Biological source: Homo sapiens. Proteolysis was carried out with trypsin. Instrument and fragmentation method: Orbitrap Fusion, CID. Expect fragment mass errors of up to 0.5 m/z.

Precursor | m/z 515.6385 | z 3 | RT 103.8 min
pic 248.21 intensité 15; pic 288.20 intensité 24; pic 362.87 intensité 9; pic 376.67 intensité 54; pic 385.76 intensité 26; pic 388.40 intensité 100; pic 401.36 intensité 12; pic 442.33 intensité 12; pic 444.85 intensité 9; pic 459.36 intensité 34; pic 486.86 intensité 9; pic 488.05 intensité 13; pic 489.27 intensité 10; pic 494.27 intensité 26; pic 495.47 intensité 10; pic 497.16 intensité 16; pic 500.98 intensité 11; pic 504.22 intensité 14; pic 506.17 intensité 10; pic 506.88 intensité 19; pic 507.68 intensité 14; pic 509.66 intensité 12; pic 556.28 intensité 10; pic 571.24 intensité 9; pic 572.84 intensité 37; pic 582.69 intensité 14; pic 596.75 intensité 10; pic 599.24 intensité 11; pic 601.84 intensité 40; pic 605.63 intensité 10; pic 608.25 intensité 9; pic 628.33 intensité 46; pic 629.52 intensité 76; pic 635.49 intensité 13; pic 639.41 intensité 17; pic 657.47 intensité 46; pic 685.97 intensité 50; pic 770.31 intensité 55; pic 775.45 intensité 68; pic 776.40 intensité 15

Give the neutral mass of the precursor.
1543.894 Da, which is the difference m/z − 1.00728 multiplied by 3.

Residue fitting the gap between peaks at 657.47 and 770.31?
With a residue mass of 113.08, leucine or isoleucine (L/I) matches the gap of 112.84.

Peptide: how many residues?
Length: 12 residues.

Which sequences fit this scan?
[+229.1629]-PGGDTIFGK[+42.0106]IIR - very strong

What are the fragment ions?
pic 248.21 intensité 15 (unassigned); pic 288.20 intensité 24 (y2); pic 362.87 intensité 9 (unassigned); pic 376.67 intensité 54 (b6-H2O^2); pic 385.76 intensité 26 (b6^2); pic 388.40 intensité 100 (y6^2); pic 401.36 intensité 12 (y3); pic 442.33 intensité 12 (unassigned); pic 444.85 intensité 9 (y7^2); pic 459.36 intensité 34 (b7^2); pic 486.86 intensité 9 (unassigned); pic 488.05 intensité 13 (b8^2); pic 489.27 intensité 10 (unassigned); pic 494.27 intensité 26 (unassigned); pic 495.47 intensité 10 (unassigned); pic 497.16 intensité 16 (unassigned); pic 500.98 intensité 11 (unassigned); pic 504.22 intensité 14 (unassigned); pic 506.17 intensité 10 (unassigned); pic 506.88 intensité 19 (unassigned); pic 507.68 intensité 14 (unassigned); pic 509.66 intensité 12 (prec-H2O^3); pic 556.28 intensité 10 (b4); pic 571.24 intensité 9 (y4); pic 572.84 intensité 37 (b9^2); pic 582.69 intensité 14 (unassigned); pic 596.75 intensité 10 (unassigned); pic 599.24 intensité 11 (unassigned); pic 601.84 intensité 40 (unassigned); pic 605.63 intensité 10 (unassigned); pic 608.25 intensité 9 (unassigned); pic 628.33 intensité 46 (y5); pic 629.52 intensité 76 (b10^2); pic 635.49 intensité 13 (unassigned); pic 639.41 intensité 17 (b5-H2O); pic 657.47 intensité 46 (b5); pic 685.97 intensité 50 (b11^2); pic 770.31 intensité 55 (b6); pic 775.45 intensité 68 (y6); pic 776.40 intensité 15 (y6 M+1)

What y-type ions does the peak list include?
y2, y3, y4, y5, y6 and y7.